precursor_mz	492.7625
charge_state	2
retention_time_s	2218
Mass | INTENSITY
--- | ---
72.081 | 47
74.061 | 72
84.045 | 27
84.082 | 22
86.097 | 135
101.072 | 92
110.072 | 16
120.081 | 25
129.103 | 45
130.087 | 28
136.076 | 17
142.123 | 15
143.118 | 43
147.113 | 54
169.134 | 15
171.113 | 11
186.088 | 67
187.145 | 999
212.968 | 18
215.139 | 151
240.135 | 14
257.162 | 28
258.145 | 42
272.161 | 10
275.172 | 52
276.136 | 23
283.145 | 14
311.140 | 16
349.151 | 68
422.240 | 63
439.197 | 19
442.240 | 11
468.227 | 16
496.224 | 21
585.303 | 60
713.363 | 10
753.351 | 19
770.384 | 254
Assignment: TLGQYFQK (confidence 99%)
Modified residues: none; Calculated monoisotopic mass: 983.5076 Da; Mass error: +2.9 ppm; Matched intensity: 94%; Backbone bonds with an ion: 7 of 7; Protein match: Transmembrane glycoprotein NMB (GPNMB, A0AAA9T0T2); Position in protein: 201-208; Neutral mass: 983.510 Da; Specificity: one end was not made by the enzyme; Order not shown by the fragments: none
Matched peaks: {"147.113": "y1", "275.172": "y2", "422.240": "y3", "585.303": "y4", "713.363": "y5", "770.384": "y6", "442.240": "y7^2", "215.139": "b2", "272.161": "b3", "129.103": "y1-18", "130.087": "y1-17", "257.162": "y2-18", "258.145": "y2-17", "753.351": "y6-17", "74.061": "a1", "187.145": "a2", "143.118": "int LG-28", "171.113": "int LG", "186.088": "int GQ", "276.136": "int FQ", "283.145": "int YF-28", "311.140": "int YF", "349.151": "int GQY", "439.197": "int QYF", "84.045": "imm Q-17", "84.082": "imm K-17", "86.097": "imm L/I", "101.072": "imm Q", "120.081": "imm F", "136.076": "imm Y"}

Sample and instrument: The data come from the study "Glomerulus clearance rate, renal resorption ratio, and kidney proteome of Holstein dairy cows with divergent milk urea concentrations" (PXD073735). Sample species: Bos taurus. Conditions of this sample: strain: German Holstein; material: kidney cortex and medulla; medium: total mixed ration, 15% crude protein. Protease used: trypsin. Measured on Q Exactive HF.